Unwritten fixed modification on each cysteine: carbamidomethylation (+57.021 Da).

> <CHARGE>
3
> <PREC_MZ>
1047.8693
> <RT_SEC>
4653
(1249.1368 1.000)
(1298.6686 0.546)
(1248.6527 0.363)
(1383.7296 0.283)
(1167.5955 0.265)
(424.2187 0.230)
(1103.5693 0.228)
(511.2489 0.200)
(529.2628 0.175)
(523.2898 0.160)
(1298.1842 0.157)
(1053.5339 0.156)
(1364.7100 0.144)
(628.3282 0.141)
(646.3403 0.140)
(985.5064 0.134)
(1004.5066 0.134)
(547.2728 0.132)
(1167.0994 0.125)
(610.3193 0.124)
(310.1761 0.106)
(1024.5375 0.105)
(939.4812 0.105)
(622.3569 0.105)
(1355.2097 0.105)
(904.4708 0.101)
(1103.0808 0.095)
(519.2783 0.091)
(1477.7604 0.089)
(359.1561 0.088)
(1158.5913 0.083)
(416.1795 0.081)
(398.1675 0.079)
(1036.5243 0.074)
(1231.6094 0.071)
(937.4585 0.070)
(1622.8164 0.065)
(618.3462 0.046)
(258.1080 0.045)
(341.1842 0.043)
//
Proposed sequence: TSSTGLVYQVVEAGKGEAPKDSDTVVVNYK
Confidence: highly likely
Competing matches: none
Modifications: none
Molecular formula: C137H221N35O49
Calculated monoisotopic mass: 3140.5877 Da
Explained intensity: 51%
Bonds covered: 12 of 29
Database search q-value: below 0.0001
Organism: Escherichia coli
Measured neutral mass: 3140.586 Da
Order not fixed by the main ion series: T1-L6, V11-E12, A13-A18, P19-D21, S22-V25, Y29-K30
Ions assigned: b3-H2O at 258.1080 | y2 at 310.1761 | int PKD at 341.1842 | b4-H2O at 359.1561 | b5-H2O at 416.1795 | y3 at 424.2187 | a6 at 519.2783 | y4 at 523.2898 | b6-H2O at 529.2628 | b6 at 547.2728 | a7 at 618.3462 | y5 at 622.3569 | b7-H2O at 628.3282 | b7 at 646.3403 | b9 at 937.4585 | y18++ at 939.4812 | y9 at 1024.5375 | b10 at 1036.5243 | y20++ at 1053.5339 | y21++ at 1103.0808 | y22-NH3++ at 1158.5913 | y22++ at 1167.0994 | y22++ isotope at 1167.5955 | y23++ at 1248.6527 | y24++ at 1298.1842 | y12 at 1364.7100

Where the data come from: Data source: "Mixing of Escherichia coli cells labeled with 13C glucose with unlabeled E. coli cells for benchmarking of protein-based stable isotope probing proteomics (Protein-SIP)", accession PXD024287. Species of origin: Escherichia coli. The sample: strain: K-12; material: cell pellet; medium: M9 minimal medium with glucose. Peptides were produced with trypsin as the protease. Precursors were fragmented using HCD; instrument: Q Exactive Plus.